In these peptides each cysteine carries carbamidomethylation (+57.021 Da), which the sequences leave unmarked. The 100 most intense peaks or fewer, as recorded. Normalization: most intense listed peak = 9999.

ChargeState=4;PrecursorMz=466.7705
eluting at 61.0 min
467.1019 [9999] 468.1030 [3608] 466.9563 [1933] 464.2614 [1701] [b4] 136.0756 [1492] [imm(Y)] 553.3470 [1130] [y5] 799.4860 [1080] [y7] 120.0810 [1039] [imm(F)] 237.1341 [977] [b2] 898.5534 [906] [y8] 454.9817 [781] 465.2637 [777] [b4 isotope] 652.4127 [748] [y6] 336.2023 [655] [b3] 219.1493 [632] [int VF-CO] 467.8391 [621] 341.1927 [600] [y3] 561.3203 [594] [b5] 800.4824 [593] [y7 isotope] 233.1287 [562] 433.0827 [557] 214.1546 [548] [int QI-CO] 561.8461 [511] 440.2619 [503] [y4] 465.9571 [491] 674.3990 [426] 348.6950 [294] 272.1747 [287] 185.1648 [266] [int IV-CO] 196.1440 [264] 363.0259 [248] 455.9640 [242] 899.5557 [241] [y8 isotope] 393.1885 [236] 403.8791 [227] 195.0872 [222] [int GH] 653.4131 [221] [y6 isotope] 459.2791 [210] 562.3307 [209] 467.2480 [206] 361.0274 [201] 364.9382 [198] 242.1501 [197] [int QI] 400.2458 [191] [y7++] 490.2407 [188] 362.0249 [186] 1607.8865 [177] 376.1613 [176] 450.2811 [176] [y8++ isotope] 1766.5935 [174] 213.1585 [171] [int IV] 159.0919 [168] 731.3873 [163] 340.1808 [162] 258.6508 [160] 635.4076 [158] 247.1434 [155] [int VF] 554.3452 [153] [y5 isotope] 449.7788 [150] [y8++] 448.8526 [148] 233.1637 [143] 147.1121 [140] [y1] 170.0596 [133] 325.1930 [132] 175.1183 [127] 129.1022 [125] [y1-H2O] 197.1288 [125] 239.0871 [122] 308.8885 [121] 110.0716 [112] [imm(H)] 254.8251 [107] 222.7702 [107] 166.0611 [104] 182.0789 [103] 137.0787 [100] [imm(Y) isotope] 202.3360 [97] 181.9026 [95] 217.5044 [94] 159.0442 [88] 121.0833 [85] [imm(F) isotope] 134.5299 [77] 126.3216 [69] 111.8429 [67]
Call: VHVQPYQIVFVLVGHK isolated at M+1
Match confidence: good, 90%
PTMs: none
Chemical formula: C90H139N23O20
Intensity explained: 39%
Bonds covered: 11 of 15
Source protein: Ras-related protein Rab-39B (RAB39B, Q96DA2)
Location: 109-124
Organism: Homo sapiens
Order not shown by the fragments: V1-H2, Y6-I8, G14-H15

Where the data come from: Origin (species): Homo sapiens. Proteolysis: trypsin. Fragmentation technique: HCD.